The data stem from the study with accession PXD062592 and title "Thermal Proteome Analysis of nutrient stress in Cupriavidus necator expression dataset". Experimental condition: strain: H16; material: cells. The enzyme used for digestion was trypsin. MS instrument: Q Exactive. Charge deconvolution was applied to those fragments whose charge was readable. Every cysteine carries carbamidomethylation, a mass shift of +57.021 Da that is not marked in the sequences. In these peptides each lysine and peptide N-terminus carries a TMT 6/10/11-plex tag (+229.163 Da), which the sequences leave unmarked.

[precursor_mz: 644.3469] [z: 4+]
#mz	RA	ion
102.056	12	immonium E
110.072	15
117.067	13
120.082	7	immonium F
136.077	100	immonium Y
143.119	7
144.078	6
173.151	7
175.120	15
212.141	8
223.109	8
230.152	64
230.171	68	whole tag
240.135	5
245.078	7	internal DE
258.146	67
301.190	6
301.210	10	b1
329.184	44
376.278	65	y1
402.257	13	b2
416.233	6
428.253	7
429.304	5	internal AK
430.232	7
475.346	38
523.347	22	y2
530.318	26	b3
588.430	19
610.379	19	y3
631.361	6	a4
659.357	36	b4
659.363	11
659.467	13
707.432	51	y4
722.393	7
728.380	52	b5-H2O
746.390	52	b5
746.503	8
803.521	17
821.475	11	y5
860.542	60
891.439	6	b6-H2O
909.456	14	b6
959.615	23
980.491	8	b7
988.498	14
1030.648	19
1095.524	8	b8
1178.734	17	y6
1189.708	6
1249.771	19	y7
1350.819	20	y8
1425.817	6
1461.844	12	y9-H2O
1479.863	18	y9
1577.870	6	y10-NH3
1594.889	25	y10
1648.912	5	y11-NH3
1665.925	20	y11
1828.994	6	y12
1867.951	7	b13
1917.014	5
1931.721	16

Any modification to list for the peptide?
None.

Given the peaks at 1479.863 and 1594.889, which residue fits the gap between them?
The observed gap, 115.026, agrees with the residue mass of aspartate (D), 115.027.

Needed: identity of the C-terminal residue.
The residue is lysine (K).

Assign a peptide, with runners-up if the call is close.
ATQESYADETAKNPSFK
Estimated probability: 99%

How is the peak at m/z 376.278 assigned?
It is y1 at m/z 376.278: the last residue (K), charge 1+.

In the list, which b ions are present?
b1, b2, b3, b4, b5, b6, b7, b8 and b13.

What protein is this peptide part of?
ABC transporter substrate-binding protein (H16_A3688, Q0K5H6), residues 329 to 345.

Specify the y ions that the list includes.
y1, y2, y3, y4, y5, y6, y7, y8, y9, y10, y11 and y12.